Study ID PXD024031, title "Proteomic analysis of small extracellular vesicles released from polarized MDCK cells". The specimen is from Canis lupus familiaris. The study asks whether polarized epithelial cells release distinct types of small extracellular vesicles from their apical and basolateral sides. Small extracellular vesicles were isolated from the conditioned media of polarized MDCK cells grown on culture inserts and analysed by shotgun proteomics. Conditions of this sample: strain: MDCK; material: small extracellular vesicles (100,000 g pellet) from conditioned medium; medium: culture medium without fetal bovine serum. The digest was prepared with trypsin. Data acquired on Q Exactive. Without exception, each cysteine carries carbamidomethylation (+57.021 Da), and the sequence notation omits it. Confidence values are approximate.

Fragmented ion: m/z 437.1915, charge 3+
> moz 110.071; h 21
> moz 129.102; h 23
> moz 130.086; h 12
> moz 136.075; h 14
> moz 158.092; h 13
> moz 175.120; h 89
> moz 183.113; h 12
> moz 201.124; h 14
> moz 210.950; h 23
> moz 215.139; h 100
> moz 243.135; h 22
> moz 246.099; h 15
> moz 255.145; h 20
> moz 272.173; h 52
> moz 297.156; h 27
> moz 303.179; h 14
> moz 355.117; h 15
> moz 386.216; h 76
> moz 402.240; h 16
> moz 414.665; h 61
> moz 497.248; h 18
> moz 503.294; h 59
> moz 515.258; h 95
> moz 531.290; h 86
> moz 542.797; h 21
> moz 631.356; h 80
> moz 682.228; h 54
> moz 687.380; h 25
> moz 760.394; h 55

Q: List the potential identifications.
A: GCHPDDIENPR, 0.99

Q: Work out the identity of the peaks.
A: y1 (175.12) | y2 (272.17) | y3 (386.22) | y4 (515.26) | b3 (355.12) | b6 (682.23) | y1-NH3 (158.09) | y2-NH3 (255.15) | y4-H2O (497.25) | internal-IE-CO (215.14) | internal-IE (243.14) | H immonium (110.07)